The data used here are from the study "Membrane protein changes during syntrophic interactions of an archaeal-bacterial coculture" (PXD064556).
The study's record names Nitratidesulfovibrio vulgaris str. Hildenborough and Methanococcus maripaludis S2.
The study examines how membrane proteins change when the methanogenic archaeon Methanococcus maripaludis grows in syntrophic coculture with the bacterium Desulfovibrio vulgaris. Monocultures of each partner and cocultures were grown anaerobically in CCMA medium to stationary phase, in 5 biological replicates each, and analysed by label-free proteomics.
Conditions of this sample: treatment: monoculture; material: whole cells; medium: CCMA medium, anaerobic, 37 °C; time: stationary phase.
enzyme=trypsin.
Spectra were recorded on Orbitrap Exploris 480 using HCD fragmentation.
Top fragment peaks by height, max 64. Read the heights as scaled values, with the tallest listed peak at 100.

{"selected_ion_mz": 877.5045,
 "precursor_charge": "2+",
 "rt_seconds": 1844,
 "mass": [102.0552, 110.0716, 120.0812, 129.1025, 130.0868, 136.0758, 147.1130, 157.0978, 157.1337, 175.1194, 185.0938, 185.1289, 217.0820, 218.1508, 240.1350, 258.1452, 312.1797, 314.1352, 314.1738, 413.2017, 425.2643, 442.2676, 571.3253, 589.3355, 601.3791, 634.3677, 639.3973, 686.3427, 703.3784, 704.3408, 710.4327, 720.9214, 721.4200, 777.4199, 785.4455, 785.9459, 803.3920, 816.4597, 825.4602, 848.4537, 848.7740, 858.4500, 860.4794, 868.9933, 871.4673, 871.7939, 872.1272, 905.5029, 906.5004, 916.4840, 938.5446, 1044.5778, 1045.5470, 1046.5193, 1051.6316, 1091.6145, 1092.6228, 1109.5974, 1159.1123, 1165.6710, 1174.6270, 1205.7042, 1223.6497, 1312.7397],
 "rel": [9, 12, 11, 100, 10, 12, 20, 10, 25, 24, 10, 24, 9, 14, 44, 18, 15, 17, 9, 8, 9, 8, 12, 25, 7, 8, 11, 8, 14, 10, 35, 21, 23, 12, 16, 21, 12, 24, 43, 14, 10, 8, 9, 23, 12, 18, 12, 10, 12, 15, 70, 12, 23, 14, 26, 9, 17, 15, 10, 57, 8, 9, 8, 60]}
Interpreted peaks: 175.1194 y(1); 312.1797 y(2); 425.2643 y(3); 639.3973 y(5); 710.4327 y(6); 825.4602 y(7); 938.5446 y(8); 1051.6316 y(9); 1165.6710 y(10); 1312.7397 y(11); 720.9214 y(12)^2; 785.4455 y(13)^2; 185.1289 b(2); 314.1738 b(3); 442.2676 b(4); 589.3355 b(5); 703.3784 b(6); 816.4597 b(7); 1044.5778 b(9); 571.3253 b(5)-H2O; 157.1337 a(2); 868.9933 prec-NH3^2; 240.1350 internal EK-H2O; 258.1452 internal EK; 102.0552 immonium E; 110.0716 immonium H; 120.0812 immonium F; 721.4200 y(12)^2 13C; 785.9459 y(13)^2 13C
Putative peptide: AIEKFNIIDATLIHR (prob. 99%)
Chemical formula: C80H132N22O22; Matched intensity: 58%; Bond coverage: 12 of 14; Protein match: Molybdopterin biosynthesis MoaE (moaE, Q6LXW1); Taxon: Methanococcus maripaludis; Precursor neutral mass: 1752.994 Da; Order taken from the database: A1-I2, T11-L12